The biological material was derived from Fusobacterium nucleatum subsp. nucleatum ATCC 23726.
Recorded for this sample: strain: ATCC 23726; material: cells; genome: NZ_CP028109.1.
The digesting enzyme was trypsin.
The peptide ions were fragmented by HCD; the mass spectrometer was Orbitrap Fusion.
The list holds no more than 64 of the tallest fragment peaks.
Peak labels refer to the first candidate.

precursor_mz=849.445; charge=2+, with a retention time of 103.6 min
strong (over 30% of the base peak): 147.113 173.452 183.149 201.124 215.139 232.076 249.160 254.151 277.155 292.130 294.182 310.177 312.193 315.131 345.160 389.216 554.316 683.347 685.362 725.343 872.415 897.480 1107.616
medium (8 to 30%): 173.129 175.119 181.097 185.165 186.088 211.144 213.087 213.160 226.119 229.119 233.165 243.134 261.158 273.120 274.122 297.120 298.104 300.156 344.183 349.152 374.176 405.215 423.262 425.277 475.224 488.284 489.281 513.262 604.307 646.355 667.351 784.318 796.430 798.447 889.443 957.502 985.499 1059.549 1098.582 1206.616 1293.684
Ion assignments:
* 147.113 = y1
* 249.160 = a2
* 277.155 = b2
* 294.182 = internal PIT-H2O
* 297.120 = internal QGE-H2O
* 310.177 = y2
* 312.193 = internal PIT
* 315.131 = internal QGE
* 344.183 = internal TLE
* 349.152 = internal YQG
* 374.176 = internal LEM
* 405.215 = b3
* 423.262 = y3
* 425.277 = internal PITL
* 475.224 = internal TLEM
* 554.316 = y9^2
* 683.347 = y5
* 685.362 = internal PITLEM
* 796.430 = y6
* 897.480 = y7
* 1107.616 = y9
* 1293.684 = y11
Candidate sequences: {"IYQGEPITLEMIYK": "near certain"}
Formula: C79H124N16O23S | Calculated mass: 1696.8746 Da | Bond coverage: 9 of 13 | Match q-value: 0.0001 | Protein: Uncharacterized protein (HMPREF0397_0296, D5RAR1) | Protein positions: 173-186 | Taxon: Fusobacterium nucleatum | Measured neutral mass: 1696.875 Da | Order not shown by the fragments: I1-Y2, G4-E5, P6-I7, E10-M11